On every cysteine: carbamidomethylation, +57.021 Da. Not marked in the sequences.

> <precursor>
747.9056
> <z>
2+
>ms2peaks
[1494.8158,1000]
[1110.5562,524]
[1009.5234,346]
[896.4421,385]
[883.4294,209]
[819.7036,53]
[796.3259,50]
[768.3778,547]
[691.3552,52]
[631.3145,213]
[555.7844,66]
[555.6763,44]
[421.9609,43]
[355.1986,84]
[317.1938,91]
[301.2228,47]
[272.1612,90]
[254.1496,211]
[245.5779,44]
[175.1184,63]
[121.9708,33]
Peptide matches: {"LSALTLQHAQDAAR": 0.99}
Modified residues: none; Molecular formula: C63H107N21O21; Explained intensity: 62%; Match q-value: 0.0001; Protein: Kinesin-like protein KIF21A (LOC113502230, A0A7E5WFQ2); Protein positions: 919-932; Protein's organism: Trichoplusia ni; Measured neutral mass: 1493.797 Da
Peak labels: {"175.1184": "y1", "254.1496": "b3-H2O", "272.1612": "b3", "317.1938": "y3", "555.7844": "y10^2", "631.3145": "y6", "691.3552": "y13^2", "768.3778": "y7", "896.4421": "y8", "1009.5234": "y9", "1110.5562": "y10"}

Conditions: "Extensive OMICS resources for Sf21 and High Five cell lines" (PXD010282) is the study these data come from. The study's record names Spodoptera frugiperda and Trichoplusia ni. The sample: strain: High Five; material: cells; extract: tryptic peptides, high pH reversed-phase prefractionated; method: MaxQuant Andromeda peak list, HCD FTMS. Protease for the digest: trypsin. These are deconvoluted peaks, so an ion of higher charge, the precursor included, can appear at its 1+ m/z.